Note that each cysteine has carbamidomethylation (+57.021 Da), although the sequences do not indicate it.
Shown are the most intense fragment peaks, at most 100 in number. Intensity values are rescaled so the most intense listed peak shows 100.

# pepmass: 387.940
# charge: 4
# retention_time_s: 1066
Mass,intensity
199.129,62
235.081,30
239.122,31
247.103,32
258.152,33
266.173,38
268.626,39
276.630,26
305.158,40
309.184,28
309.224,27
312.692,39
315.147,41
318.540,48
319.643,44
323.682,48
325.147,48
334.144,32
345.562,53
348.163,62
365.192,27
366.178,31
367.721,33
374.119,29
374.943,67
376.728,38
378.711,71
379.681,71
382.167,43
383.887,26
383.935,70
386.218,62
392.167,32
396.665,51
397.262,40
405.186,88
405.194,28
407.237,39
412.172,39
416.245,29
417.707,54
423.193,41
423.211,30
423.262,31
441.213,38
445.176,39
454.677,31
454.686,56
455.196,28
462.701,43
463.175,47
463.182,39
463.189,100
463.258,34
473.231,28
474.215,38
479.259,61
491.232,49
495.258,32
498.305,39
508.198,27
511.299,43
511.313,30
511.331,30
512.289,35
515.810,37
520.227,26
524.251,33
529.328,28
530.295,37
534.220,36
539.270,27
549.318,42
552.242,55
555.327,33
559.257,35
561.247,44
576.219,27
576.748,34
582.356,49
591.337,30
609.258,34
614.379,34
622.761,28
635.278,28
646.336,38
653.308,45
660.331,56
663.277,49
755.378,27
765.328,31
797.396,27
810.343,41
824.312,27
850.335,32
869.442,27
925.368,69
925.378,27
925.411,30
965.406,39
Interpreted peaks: 397.262 -> y3, 199.129 -> y3^2, 511.299 -> y4, 312.692 -> y5^2, 423.211 -> b3, 552.242 -> b4, 276.630 -> b4^2, 810.343 -> b6, 925.368 -> b7, 463.189 -> b7^2, 576.748 -> b9^2, 405.194 -> b3-18, 663.277 -> b5-18, 396.665 -> b6-18^2, 454.677 -> b7-17^2, 258.152 -> a2
Candidate: ERHEEEDINHLK 98%
Matched intensity: 18% | Backbone bonds with an ion: 6 of 11 | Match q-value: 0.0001 | Source protein: Gfo/Idh/MocA family oxidoreductase (NEF87_003807, A0ABY6HVH4) | Location: 64-75 | Protein's organism: Candidatus Lokiarchaeum | Observed mass: 1547.731 Da | Stretches of unproven order: E1-H3, H10-K12

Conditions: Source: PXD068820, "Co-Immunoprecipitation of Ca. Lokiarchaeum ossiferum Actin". The sample under study is from Candidatus Lokiarchaeum ossiferum. Sample conditions: material: formaldehyde-crosslinked cell lysate; treatment: anti-Lokiactin antibody pull-down; extract: immunoprecipitation, on-bead digest. Proteins were subjected to digestion with trypsin. Data were collected on timsTOF HT.